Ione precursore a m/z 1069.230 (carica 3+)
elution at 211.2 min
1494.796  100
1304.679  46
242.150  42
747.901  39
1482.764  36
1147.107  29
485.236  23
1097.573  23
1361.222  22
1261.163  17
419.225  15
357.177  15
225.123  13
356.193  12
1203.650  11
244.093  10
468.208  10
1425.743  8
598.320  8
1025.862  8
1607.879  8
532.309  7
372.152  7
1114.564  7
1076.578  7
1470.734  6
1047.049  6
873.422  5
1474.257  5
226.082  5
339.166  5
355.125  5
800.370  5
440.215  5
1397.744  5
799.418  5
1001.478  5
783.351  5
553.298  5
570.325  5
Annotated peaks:
  225.123 b2-NH3
  226.082 int NE-H2O
  242.150 b2
  244.093 int NE
  339.166 b3-NH3
  356.193 b3
  357.177 int NEL
  372.152 int QNE
  419.225 y5
  468.208 b4-NH3
  485.236 b4
  532.309 y6
  570.325 a5
  598.320 b5
  747.901 y14++
  783.351 b7-NH3
  1047.049 y19++
  1097.573 y20++
  1147.107 y21++
  1203.650 y22++
  1261.163 y23++
  1304.679 y24++
  1361.222 y25++
  1397.744 y13
  1425.743 y26++
  1470.734 b13
  1474.257 y27-NH3++
  1482.764 y27++
  1494.796 y14
  1607.879 y15
Assignment: IQNELSDIVTEEVQIPPKYYNSIIGTGGK (very strong, 99%)
Chemical formula: C143H229N35O48 | Monoisotopic mass: 3204.6554 Da | Matched intensity: 91% | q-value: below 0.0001 | Neutral mass: 3204.668 Da

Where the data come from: Source species: Drosophila melanogaster. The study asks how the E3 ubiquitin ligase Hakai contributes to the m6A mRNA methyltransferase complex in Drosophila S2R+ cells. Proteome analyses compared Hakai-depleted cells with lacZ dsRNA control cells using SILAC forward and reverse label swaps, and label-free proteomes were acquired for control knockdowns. Sample details: strain: S2R+; material: cells; genotype: control knockdown (lacZ dsRNA). Digestion protease: trypsin. For these measurements the instrument was Q Exactive Plus and fragmentation was done by HCD.